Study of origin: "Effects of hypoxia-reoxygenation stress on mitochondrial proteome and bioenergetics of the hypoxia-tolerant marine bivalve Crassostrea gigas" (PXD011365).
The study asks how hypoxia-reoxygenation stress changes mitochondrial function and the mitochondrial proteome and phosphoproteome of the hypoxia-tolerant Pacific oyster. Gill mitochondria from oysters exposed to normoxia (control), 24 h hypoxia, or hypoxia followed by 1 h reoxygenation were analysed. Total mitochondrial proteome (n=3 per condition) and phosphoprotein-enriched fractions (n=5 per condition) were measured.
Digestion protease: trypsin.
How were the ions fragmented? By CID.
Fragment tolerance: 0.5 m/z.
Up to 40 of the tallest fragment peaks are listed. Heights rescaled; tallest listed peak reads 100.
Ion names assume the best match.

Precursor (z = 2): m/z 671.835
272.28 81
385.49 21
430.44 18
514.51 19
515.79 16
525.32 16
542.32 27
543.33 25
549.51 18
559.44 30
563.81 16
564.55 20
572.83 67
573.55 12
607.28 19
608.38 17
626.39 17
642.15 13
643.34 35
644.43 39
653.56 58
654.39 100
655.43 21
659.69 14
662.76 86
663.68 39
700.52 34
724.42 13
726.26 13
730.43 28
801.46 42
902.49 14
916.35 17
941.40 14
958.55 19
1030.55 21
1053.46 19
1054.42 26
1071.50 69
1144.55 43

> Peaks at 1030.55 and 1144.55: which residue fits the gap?
Delta = 114.00; match: asparagine (N) (residue mass 114.04).

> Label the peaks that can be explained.
272.28 = y2 +PR; 385.49 = y3 +I; 514.51 = y4 +E; 700.52 = y6 +GE; 801.46 = y7 +T; 916.35 = y8 +D; 1030.55 = y9 +N; 515.79 = y9++; 1144.55 = y10 +N; 572.83 = y10++; 542.32 = b5; 958.55 = b9; 1071.50 = b10 +I; 525.32 = b5-NH3; 941.40 = b9-NH3; 1053.46 = b10-H2O; 1054.42 = b10-NH3; 626.39 = y5-NH3 or b6-NH3; 643.34 = y5 or b6; 662.76 = p-H2O++

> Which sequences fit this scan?
VVNNDTGEEIPR 99%

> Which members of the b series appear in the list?
b5, b9 and b10.

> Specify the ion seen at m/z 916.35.
The peak at m/z 916.35 comes from y8, that is, the last 8 residues (DTGEEIPR), charge 1+.